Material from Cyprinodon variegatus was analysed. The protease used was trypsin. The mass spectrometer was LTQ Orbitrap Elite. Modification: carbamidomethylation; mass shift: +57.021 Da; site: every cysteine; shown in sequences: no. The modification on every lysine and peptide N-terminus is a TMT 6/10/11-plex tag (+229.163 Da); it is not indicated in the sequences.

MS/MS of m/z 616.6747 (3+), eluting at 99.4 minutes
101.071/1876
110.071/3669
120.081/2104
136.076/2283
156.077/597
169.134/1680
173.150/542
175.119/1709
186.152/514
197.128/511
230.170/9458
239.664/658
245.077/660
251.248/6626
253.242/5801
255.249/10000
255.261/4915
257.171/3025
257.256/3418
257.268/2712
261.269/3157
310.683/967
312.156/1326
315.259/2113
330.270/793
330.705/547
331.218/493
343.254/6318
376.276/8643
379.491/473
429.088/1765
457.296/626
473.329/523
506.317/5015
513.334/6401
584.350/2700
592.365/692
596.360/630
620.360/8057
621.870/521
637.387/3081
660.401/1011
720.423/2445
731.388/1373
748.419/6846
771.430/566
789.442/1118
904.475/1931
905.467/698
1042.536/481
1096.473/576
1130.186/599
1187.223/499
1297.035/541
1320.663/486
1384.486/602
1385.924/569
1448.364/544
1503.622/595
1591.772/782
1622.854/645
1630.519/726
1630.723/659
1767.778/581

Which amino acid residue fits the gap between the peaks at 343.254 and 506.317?
For a gap of 163.063, the match is tyrosine (Y), with residue mass 163.063.

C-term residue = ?
It is lysine (K).

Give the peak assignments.
whole tag = 230.170; y1 = 376.276; b3 = 620.360; b4 = 748.419; y2 = 513.334; b1 = 343.254; b2 = 506.317; imm H = 110.071; y2^2+ = 257.171; a4 = 720.423; imm Y = 136.076; a1 = 315.259; imm F = 120.081; y5 = 904.475; imm Q = 101.071; int PV-CO = 169.134; b4-NH3 = 731.388; int PVD = 312.156; y4 = 789.442; y3 = 660.401; a3 = 592.365; int DE = 245.077; y4-H2O = 771.430; y3^2+ = 330.705; int PV = 197.128; b7-NH3 = 1042.536

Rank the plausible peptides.
LYNQPVDEFHK
Confidence in the match: near certain

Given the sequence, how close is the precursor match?
From the calculated m/z, 616.6734, an error of +2.1 ppm follows.

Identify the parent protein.
Solute carrier family 25 member 34 (A0A3Q2DYD2), residues 270 to 280.